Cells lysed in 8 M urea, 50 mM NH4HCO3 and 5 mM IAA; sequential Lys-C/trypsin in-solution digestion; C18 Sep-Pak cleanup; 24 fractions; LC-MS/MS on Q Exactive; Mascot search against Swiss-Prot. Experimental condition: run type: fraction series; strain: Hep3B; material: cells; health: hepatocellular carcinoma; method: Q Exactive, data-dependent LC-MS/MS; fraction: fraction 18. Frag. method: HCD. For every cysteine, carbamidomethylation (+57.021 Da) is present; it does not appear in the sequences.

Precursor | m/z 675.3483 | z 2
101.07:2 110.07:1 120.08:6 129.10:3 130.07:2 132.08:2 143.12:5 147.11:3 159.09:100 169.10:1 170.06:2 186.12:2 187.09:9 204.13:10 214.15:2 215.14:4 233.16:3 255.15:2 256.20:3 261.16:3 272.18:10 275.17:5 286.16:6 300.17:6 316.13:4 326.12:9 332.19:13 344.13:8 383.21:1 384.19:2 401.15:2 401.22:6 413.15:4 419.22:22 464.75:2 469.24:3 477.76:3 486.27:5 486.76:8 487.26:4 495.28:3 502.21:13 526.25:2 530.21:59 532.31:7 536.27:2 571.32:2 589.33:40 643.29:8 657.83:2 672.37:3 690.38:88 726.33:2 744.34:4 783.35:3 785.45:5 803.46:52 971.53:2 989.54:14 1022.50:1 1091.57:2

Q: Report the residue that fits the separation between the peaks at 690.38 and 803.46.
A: Observed 113.08, residue mass 113.08, matched to leucine or isoleucine (L/I).

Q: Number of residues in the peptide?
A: The peptide is 13 residues long.

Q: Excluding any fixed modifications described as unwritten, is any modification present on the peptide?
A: No reportable modification.

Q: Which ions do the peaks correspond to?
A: 129.10 y1-H2O, 147.11 y1, 159.09 imm W, 186.12 y2-H2O, 204.13 y2, 215.14 int(LT), 272.18 int(WL-CO), 275.17 y3, 286.16 int(VW), 300.17 int(WL), 332.19 y4, 401.22 y5-H2O, 419.22 y5, 486.27 y10-H2O^2, 486.76 y10-NH3^2, 495.28 y10^2, 532.31 y6, 571.32 y7-H2O, 589.33 y7, 672.37 y8-H2O, 690.38 y8, 785.45 y9-H2O, 803.46 y9, 971.53 y10-H2O, 989.54 y10

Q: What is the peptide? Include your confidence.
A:
#1 CTVWLTGLSGAGK: 99%

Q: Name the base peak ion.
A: For m/z 159.09, the assignment is imm W: the immonium ion of tryptophan.

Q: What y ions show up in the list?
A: y1, y2, y3, y4, y5, y6, y7, y8, y9 and y10.